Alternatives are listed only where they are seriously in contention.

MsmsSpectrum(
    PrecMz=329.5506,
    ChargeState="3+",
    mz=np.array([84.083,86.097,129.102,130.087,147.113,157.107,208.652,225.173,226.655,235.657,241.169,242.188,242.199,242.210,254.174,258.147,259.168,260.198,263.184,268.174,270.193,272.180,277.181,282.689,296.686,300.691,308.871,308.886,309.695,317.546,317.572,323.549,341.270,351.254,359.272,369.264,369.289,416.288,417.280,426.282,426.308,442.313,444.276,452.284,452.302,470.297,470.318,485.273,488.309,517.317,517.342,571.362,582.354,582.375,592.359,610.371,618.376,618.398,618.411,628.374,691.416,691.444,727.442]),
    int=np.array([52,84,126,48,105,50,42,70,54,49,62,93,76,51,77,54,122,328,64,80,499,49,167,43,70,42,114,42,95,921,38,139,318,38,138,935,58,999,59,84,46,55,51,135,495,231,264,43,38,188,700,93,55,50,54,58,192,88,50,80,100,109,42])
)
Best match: RLVTTGVLK
Probability correct: 0.99
Chemical formula: C44H83N13O12; Theoretical neutral mass: 985.6284 Da; Precursor mass error: +1.6 ppm; Backbone bonds with an ion: 7 of 8; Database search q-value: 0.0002; From protein: Histone H1.0 (H1-0, P07305); Protein positions: 74-82; Organism: Homo sapiens; Neutral mass: 985.630 Da; Order not shown by the fragments: R1-L2
Fragment annotation: 416.288 = y4 | 369.264 = b3 | 517.342 = y5 | 270.193 = b2 | 452.302 = b4-H2O | 260.198 = y2 | 341.270 = a3 | 470.318 = b4 | 618.376 = y6 | 277.181 = b5-H2O^2+ | 323.549 = precursor-H2O^3+ | 359.272 = y3 | 129.102 = y1-H2O | 259.168 = y5^2+ | 147.113 = y1 | 309.695 = y6^2+ | 242.188 = y2-H2O | 571.362 = b5 | 86.097 = imm(L/I) | 628.374 = b6 | 242.199 = a2 | 610.371 = b6-H2O | 442.313 = a4 | 258.147 = TGV internal | 226.655 = b4-H2O^2+ | 235.657 = b4^2+ | 130.087 = y1-NH3 | 727.442 = b7 | 300.691 = y6-H2O^2+ | 351.254 = b3-H2O

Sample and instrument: The specimen is from Homo sapiens. Sample details: material: induced pluripotent stem cells; strain: 32R1-P32. Proteins were cut into peptides with trypsin. Recorded on TripleTOF 5600.